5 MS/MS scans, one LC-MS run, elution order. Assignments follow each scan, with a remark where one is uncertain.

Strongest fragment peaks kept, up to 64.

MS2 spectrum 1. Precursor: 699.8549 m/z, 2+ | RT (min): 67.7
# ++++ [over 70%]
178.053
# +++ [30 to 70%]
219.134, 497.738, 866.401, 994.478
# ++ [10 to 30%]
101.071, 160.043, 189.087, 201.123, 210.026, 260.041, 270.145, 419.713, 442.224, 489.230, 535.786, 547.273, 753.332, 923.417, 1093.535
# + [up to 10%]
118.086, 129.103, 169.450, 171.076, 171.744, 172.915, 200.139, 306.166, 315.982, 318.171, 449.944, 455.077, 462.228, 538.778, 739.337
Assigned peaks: -
Proposed peptide: not identified

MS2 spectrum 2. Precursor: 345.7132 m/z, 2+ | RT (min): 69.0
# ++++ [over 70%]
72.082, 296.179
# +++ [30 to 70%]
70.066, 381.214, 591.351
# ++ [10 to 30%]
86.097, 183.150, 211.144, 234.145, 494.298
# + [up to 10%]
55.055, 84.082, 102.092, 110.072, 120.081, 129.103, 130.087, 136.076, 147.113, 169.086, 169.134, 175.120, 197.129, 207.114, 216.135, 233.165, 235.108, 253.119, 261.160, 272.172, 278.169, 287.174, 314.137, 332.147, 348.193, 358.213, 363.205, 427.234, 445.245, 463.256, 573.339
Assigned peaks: -
Proposed peptide: unidentified

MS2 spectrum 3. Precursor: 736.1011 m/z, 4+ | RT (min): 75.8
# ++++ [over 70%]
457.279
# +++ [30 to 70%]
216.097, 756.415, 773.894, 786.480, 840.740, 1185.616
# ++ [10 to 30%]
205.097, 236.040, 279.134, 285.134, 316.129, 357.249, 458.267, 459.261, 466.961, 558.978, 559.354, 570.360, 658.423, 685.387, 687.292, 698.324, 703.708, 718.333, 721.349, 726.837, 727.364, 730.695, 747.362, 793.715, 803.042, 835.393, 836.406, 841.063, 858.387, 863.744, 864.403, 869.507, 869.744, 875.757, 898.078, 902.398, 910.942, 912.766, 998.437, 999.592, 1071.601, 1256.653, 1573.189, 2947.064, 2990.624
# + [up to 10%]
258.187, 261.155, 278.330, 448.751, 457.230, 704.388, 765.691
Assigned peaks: -
Proposed peptide: no peptide assigned

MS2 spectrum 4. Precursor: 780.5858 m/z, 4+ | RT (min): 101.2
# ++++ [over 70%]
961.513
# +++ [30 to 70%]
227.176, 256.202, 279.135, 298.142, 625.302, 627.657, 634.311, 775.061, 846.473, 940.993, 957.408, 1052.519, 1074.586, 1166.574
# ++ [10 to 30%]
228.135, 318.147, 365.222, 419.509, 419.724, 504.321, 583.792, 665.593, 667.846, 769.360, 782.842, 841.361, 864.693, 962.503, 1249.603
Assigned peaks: -
Proposed peptide: unknown

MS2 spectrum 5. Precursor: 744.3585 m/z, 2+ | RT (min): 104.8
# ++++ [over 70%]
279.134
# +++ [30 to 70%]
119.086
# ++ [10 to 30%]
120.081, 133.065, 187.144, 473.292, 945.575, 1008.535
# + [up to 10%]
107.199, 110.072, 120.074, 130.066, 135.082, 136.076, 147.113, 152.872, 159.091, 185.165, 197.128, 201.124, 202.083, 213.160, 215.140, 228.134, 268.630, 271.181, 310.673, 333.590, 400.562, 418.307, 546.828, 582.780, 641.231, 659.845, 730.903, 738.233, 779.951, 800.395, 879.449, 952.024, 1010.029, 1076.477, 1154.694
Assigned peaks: -
Proposed peptide: no peptide assigned

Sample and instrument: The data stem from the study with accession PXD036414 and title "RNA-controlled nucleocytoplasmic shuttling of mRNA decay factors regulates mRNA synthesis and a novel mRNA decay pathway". Origin (species): Saccharomyces cerevisiae. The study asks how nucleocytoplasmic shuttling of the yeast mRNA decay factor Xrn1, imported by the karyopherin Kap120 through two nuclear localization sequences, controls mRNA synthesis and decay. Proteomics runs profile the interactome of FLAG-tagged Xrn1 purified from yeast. Experimental condition: treatment: anti-FLAG pull-down (bait Xrn1-FLAG); extract: SDS-PAGE in-gel tryptic digest. The protease here was trypsin. Instrument and fragmentation method: Q Exactive, HCD.